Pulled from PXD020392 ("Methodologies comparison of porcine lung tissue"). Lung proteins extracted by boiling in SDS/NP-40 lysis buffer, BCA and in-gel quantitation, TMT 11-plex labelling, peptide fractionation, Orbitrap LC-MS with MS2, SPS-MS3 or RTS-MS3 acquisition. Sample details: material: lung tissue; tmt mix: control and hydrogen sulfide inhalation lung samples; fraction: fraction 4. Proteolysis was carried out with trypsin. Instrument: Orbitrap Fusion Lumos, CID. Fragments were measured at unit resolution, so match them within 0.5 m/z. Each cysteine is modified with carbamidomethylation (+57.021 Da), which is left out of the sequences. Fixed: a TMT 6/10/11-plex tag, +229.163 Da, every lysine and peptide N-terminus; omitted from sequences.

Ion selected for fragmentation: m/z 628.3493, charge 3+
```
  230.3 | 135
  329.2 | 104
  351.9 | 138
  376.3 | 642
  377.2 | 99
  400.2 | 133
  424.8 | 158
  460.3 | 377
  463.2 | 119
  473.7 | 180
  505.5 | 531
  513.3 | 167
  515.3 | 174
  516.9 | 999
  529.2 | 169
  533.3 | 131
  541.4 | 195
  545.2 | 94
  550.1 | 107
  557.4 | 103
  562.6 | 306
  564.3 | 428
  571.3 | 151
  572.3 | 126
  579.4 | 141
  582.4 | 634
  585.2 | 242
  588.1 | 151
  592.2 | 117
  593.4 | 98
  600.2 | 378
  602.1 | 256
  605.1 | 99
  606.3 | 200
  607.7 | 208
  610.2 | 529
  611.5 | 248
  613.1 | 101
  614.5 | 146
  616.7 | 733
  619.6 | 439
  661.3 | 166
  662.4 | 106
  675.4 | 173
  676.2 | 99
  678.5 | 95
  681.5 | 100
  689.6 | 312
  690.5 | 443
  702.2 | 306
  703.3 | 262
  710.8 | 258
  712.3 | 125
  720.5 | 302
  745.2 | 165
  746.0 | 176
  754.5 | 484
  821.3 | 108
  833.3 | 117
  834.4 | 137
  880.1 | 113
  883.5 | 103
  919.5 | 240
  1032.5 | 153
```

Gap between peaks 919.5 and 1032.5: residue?
The gap equals 113.0 and corresponds to leucine or isoleucine (L/I), which has a residue mass of 113.1.

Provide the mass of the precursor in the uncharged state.
1882.026 Da [(m/z − 1.00728) × 3].

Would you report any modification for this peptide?
No.

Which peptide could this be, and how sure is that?
ALSEFAALMNTEK
Certainty: confident, 99%

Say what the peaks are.
376.3 is y1 | 377.2 is y1 M+1 | 424.8 is b6^2 | 460.3 is b7^2 | 505.5 is y2 | 516.9 is b8^2 | 582.4 is b9^2 | 606.3 is y3 | 689.6 is b11^2 | 720.5 is y4 | 754.5 is b12^2 | 834.4 is y5-NH3 | 919.5 is b7 | 1032.5 is b8